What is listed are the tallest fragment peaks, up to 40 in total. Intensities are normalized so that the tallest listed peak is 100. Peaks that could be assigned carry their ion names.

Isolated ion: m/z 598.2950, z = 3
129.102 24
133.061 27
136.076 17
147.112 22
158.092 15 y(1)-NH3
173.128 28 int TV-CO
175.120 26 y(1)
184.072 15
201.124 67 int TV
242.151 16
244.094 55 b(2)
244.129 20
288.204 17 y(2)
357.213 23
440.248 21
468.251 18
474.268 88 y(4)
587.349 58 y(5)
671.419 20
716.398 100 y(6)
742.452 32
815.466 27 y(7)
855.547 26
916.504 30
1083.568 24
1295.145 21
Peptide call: DQSDFVGQTVELGELR
Estimated probability: 0.99
Modified residues: none | Formula: C76H121N21O29 | Calculated mass: 1791.8639 Da | Share of listed intensity explained: 57% | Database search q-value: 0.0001 | Observed mass: 1791.863 Da

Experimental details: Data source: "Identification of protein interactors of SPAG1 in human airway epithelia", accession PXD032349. The sample analysed here came from Homo sapiens. The proteins underwent trypsin digestion. Instrument = Q Exactive HF; fragmentation = HCD.